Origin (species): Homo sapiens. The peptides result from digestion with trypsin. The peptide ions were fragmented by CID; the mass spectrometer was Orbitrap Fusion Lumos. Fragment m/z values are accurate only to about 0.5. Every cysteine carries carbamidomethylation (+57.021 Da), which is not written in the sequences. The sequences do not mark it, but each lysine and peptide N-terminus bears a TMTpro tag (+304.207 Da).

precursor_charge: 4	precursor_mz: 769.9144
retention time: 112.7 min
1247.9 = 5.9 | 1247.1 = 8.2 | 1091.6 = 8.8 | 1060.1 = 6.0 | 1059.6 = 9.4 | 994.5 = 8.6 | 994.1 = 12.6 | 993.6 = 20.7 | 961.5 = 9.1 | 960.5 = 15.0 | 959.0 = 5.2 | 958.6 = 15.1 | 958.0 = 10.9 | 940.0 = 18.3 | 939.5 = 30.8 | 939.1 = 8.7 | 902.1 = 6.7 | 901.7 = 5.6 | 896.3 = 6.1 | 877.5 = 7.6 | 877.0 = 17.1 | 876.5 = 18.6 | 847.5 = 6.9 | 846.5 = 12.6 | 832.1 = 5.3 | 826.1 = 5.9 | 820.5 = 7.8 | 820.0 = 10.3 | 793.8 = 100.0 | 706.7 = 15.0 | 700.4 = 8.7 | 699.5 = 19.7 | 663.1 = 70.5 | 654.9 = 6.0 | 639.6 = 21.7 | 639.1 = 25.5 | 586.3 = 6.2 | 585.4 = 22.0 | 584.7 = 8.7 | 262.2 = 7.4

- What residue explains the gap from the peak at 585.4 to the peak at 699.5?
  The residue matching the gap of 114.1 is asparagine (N), residue mass 114.0.

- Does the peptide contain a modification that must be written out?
  No reportable modification.

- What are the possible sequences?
  KGWEVVESDLYAMNFNPIISR - 0.99

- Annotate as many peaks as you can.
  262.2,y2
585.4,y5
699.5,y6
846.5,y7
960.5,y8
1091.6,y9
663.1,y11^2+
820.0,b9^2+
958.0,b11^2+
993.6,b12^2+
1247.1,b16^2+
876.5,b10^2+ or y15-H2O^2+
586.3,y5 13C
700.4,y6 13C
847.5,y7 13C
961.5,y8 13C

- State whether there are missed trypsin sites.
  Cleavage was missed after K1, for a total of 1.

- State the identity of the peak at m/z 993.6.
  Ion: b12^2+. m/z: 993.6. Corresponds to the first 12 residues (KGWEVVESDLYA), charge 2+.